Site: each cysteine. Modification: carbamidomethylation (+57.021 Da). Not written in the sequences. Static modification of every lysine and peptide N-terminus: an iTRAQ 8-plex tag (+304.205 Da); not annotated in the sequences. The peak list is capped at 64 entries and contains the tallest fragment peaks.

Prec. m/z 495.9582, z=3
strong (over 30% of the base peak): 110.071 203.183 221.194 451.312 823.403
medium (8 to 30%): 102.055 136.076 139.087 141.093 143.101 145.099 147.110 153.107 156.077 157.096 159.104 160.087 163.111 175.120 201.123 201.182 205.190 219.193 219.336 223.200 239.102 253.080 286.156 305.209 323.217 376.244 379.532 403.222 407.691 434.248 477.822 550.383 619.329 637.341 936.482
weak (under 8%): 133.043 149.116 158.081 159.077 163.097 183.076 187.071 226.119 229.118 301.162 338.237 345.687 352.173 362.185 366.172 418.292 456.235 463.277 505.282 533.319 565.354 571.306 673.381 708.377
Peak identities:
  451.312 y1+ +K
  550.383 y2+ +V
  376.244 b1+ +A
  463.277 b2+ +S
  637.341 b4+ +SS
  708.377 b5+ +A
  823.403 b6+ +D
  936.482 b7+ +L
  619.329 b4-H2O+
  305.209 tag ion
Call: ASSSADLVK
P(correct): 90%
Close rivals: none
Modifications: only the fixed ones; Elemental formula: C50[13C]14H112N16[15N]2O21; Bond coverage: 7 of 8; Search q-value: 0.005; Stretches of unproven order: none

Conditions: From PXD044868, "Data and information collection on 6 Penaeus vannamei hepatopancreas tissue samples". The sample was sourced from Penaeus vannamei. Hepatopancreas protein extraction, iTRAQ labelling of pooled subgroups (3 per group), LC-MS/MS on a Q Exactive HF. Sample details: material: hepatopancreas; treatment: white spot syndrome virus infection; time: 12 h post infection. Digestion enzyme: trypsin. Data were collected on Q Exactive HF.